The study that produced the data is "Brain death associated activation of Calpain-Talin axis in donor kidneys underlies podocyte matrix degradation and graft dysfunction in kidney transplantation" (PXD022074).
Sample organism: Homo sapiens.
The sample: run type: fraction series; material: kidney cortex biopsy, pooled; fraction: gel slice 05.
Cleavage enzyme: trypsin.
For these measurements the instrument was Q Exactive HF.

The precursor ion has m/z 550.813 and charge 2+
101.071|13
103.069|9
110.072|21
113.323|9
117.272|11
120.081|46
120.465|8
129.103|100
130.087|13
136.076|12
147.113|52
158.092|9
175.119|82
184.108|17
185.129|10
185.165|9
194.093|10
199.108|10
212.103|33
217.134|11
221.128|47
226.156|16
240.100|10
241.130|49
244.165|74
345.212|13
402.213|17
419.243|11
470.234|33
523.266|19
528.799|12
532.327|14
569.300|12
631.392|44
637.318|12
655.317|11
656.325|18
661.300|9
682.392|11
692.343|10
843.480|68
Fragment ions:
| m/z | ion |
|---|---|
| 175.12 | y1 |
| 419.24 | y3 |
| 532.33 | y4 |
| 631.39 | y5 |
| 843.48 | y7 |
| 470.23 | b4 |
| 569.30 | b5 |
| 682.39 | b6 |
| 158.09 | y1-NH3 |
| 402.21 | y3-NH3 |
| 241.13 | b2-NH3 |
| 120.08 | immonium F |
Sequences that fit:
1) TRPDVLPFR (confidence 99%)
Elemental formula: C50H81N15O13; Monoisotopic mass: 1099.6138 Da; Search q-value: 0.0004; Measured neutral mass: 1099.611 Da